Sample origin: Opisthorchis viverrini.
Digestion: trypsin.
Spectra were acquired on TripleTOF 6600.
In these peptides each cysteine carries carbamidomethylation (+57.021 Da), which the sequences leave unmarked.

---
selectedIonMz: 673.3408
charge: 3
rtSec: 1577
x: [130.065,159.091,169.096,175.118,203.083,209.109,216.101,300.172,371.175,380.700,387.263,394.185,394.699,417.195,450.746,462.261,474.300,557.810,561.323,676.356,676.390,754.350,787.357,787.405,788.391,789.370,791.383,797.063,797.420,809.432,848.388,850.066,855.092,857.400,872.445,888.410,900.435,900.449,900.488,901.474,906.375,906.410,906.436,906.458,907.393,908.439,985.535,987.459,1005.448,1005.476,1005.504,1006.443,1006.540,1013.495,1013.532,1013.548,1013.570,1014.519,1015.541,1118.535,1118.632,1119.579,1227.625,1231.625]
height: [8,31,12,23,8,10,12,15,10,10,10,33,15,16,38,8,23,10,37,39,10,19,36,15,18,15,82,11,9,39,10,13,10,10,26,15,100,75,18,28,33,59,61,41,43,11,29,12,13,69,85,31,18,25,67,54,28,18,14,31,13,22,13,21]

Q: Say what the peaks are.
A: [(175.12, "y1+"), (387.26, "y3+"), (474.30, "y4+"), (561.32, "y5+"), (676.36, "y6+"), (791.38, "y7+"), (906.41, "y8+"), (1005.48, "y9+"), (1231.63, "y11+"), (417.20, "b4+"), (787.36, "b7+"), (394.19, "b7++"), (900.45, "b8+"), (1013.53, "b9+"), (1227.63, "b11+"), (888.41, "y8-H2O+"), (987.46, "y9-H2O+"), (872.45, "a8+"), (985.54, "a9+"), (371.18, "int. PLC")]

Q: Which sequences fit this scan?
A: AHAHPLCLLVDDDSSLVR
ID confidence: 0.99
Also possible: -